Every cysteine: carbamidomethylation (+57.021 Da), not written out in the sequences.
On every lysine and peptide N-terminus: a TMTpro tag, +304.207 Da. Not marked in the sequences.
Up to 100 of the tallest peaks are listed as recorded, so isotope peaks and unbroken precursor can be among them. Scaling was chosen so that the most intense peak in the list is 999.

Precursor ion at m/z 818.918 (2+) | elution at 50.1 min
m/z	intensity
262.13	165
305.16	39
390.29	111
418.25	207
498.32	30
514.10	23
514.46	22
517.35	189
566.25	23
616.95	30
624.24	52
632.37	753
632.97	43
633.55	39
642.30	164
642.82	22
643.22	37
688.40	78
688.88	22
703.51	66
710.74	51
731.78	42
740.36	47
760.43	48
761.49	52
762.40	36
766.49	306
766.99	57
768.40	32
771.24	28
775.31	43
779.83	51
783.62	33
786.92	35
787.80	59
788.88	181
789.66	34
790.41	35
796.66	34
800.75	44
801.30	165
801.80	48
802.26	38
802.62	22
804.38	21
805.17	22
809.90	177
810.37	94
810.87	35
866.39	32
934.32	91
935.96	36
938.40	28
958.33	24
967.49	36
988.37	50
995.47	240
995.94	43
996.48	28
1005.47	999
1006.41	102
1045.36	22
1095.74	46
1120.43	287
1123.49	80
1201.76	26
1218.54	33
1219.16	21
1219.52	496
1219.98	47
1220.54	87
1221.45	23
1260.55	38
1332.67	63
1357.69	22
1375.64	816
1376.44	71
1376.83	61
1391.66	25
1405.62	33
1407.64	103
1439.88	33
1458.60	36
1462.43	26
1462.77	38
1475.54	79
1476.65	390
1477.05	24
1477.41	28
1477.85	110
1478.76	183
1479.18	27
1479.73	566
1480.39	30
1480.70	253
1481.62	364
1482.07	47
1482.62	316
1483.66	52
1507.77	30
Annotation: y2 at 262.13; y5 at 642.30; y6 at 771.24; y7 at 934.32; y8 at 1005.47; y9 at 1120.43; y10 at 1219.52; b1 at 418.25; b2 at 517.35; b3 at 632.37; b4 at 703.51; b5 at 866.39; b6 at 995.47; b7 at 1123.49; b8 at 1260.55; b9 at 1375.64; b10 at 1462.77; y5-H2O at 624.24; y8-NH3 at 988.37; b9-H2O at 1357.69; a1 at 390.29; a6 at 967.49; precursor-H2O++ at 809.90; y8 iso1 at 1006.41; b9 iso1 at 1376.44
Peptide: IVDAYEQHDSR, probability 99%
Elemental formula: C64[13C]7H110N18[15N]2O24 | Monoisotopic mass: 1635.8177 Da | Matched intensity: 49% | Cleavages seen: 10 of 10 | Species: Streptomyces formicae

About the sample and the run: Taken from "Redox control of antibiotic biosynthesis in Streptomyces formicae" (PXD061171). Biological source: Streptomyces formicae. Digestion protease: trypsin. Tandem mass spectra were obtained on Orbitrap Eclipse by means of CID fragmentation. Low-resolution MS/MS; allow 0.5 m/z on fragment masses.